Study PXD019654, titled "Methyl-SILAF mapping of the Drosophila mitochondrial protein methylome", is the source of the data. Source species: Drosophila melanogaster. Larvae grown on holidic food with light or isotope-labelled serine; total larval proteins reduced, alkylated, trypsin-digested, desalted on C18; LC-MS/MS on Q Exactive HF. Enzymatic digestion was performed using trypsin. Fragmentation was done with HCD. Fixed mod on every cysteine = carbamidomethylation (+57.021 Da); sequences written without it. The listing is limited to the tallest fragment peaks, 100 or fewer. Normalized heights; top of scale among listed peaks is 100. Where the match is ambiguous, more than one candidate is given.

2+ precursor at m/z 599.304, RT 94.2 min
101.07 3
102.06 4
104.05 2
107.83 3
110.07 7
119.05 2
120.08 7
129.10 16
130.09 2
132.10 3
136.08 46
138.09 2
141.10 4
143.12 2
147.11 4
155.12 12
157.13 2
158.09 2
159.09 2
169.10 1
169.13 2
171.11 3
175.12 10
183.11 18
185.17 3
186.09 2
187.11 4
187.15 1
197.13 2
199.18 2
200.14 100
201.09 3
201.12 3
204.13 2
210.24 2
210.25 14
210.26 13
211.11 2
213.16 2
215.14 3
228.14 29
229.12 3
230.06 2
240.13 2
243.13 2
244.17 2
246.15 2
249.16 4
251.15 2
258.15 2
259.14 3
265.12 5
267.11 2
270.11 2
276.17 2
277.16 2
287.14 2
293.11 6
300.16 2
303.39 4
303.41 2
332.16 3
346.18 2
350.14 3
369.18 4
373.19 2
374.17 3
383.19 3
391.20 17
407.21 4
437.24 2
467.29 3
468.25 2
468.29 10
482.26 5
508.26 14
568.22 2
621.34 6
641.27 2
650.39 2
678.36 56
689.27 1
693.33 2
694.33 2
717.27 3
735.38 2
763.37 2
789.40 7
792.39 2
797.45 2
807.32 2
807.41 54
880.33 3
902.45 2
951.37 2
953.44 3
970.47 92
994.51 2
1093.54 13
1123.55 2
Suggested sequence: NLYEGLTMTR (near certain, 99%)
Calculated mass: 1196.5860 Da | Bonds covered: 8 of 9 | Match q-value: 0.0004 | Protein match: GrpE protein homolog, mitochondrial (Roe1, P48604) | Residues: 136-145 | Measured neutral mass: 1196.593 Da
Assigned peaks:
ion	m/z
y1 +R	175.12
y2 +T	276.17
y3 +M	407.21
y4 +T	508.26
y5 +L	621.34
y6 +G	678.36
y7 +E	807.41
y8 +Y	970.47
b2 +NL	228.14
b3 +Y	391.20
y1-NH3	158.09
y2-NH3	259.14
y7-H2O	789.40
y8-NH3	953.44
b2-NH3	211.11
b3-H2O	373.19
b3-NH3	374.17
a2	200.14
int. GL-CO	143.12
int. GL	171.11
int. LT-CO	187.15
int. LT-H2O	197.13
int. LT	215.14
int. LY-CO	249.16
int. YE-CO	265.12
int. LY	277.16
int. YE	293.11
int. EGL	300.16
int. YEG	350.14
imm(E)	102.06
imm(M)	104.05
imm(Y)	136.08